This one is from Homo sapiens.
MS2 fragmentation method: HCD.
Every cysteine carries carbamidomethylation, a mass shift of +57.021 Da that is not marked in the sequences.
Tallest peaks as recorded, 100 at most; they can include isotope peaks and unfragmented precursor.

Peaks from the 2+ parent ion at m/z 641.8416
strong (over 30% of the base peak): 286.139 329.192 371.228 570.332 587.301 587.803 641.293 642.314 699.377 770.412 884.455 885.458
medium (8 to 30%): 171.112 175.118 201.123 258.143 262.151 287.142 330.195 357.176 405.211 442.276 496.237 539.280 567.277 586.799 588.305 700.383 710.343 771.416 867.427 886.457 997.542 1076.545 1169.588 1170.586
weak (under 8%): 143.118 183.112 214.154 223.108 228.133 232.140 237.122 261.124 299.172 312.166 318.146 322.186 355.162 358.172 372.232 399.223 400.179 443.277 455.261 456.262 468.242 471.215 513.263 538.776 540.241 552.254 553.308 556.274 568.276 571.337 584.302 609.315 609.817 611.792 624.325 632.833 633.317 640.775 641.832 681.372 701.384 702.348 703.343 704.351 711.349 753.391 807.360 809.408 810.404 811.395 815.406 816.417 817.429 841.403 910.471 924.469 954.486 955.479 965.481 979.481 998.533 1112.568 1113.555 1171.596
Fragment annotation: 175.118 -> y1 +R; 232.140 -> y2 +G; 329.192 -> y3 +P; 442.276 -> y4 +L; 570.332 -> y5 +Q; 699.377 -> y6 +E; 770.412 -> y7 +A; 884.455 -> y8 +N; 997.542 -> y9 +I; 1112.568 -> y10 +D; 1169.588 -> y11 +G; 171.112 -> b2 +LG; 286.139 -> b3 +D; 399.223 -> b4 +I; 513.263 -> b5 +N; 584.302 -> b6 +A; 841.403 -> b8 +EQ; 954.486 -> b9 +L; 312.166 -> y3-NH3; 553.308 -> y5-NH3; 681.372 -> y6-H2O; 753.391 -> y7-NH3; 867.427 -> y8-NH3; 496.237 -> b5-NH3; 567.277 -> b6-NH3; 143.118 -> a2; 258.143 -> a3; 371.228 -> a4; 632.833 -> prec-H2O++; 228.133 -> internal IN; 299.172 -> internal INA; 400.179 -> internal GDIN; 468.242 -> internal EQLP; 287.142 -> b3 iso1; 330.195 -> y3 iso1; 372.232 -> a4 iso1; 443.277 -> y4 iso1; 568.276 -> b6-NH3 iso1; 571.337 -> y5 iso1; 700.383 -> y6 iso1; 701.384 -> y6 iso2; 771.416 -> y7 iso1; 885.458 -> y8 iso1; 886.457 -> y8 iso2; 1170.586 -> y11 iso1; 1171.596 -> y11 iso2
Best hit: LGDINAEQLPGR
ID confidence: very high, 99%
Modified residues: none | Elemental formula: C54H91N17O19 | Share of listed intensity explained: 63% | Protein: Phospholipase A-2-activating protein (PLAA, Q9Y263) | Residues: 329-340 | Organism: Homo sapiens | Neutral mass: 1281.669 Da